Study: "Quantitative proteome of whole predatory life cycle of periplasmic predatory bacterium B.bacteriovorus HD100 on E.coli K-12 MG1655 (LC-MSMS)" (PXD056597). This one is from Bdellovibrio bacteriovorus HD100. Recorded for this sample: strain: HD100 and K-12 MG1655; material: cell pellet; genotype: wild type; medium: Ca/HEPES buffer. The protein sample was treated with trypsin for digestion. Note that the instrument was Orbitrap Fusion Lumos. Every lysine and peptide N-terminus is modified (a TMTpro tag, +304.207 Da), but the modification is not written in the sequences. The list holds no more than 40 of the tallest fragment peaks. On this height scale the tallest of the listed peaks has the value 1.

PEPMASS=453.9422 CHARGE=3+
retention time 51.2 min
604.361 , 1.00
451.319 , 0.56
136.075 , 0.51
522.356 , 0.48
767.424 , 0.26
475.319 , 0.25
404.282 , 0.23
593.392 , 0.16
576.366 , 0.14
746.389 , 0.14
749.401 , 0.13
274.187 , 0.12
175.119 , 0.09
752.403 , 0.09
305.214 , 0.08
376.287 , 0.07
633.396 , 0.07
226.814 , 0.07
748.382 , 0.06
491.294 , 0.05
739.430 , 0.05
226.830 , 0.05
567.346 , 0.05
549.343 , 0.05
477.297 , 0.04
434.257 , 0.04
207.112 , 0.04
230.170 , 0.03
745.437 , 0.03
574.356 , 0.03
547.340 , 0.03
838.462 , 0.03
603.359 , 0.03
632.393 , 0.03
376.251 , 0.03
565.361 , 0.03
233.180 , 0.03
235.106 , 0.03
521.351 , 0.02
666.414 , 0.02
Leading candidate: VAEYAAK
Chance of being right: 98%
PTMs: only the fixed ones
Calculated monoisotopic mass: 1358.8055 Da
Mass error: -0.5 ppm
Backbone bonds with an ion: 6 of 6
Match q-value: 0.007
Source protein: Uncharacterized protein (Bd0401, Q6MQQ9)
Position in protein: 423-429
Organism: Bdellovibrio bacteriovorus
Annotated peaks:
604.361 , 1.00 b3
451.319 , 0.56 y1
136.075 , 0.51 immonium Y
522.356 , 0.48 y2
767.424 , 0.26 b4
475.319 , 0.25 b2
404.282 , 0.23 b1
593.392 , 0.16 y3
576.366 , 0.14 a3
746.389 , 0.14 ?
749.401 , 0.13 ?
274.187 , 0.12 ?
175.119 , 0.09 ?
752.403 , 0.09 ?
305.214 , 0.08 whole tag
376.287 , 0.07 a1
633.396 , 0.07 ?
226.814 , 0.07 ?
748.382 , 0.06 ?
491.294 , 0.05 ?
739.430 , 0.05 y4-NH3
226.830 , 0.05 ?
567.346 , 0.05 ?
549.343 , 0.05 ?
477.297 , 0.04 ?
434.257 , 0.04 ?
207.112 , 0.04 int YA-CO
230.170 , 0.03 ?
745.437 , 0.03 ?
574.356 , 0.03 ?
547.340 , 0.03 ?
838.462 , 0.03 b5
603.359 , 0.03 ?
632.393 , 0.03 ?
376.251 , 0.03 ?
565.361 , 0.03 ?
233.180 , 0.03 ?
235.106 , 0.03 int YA
521.351 , 0.02 ?
666.414 , 0.02 ?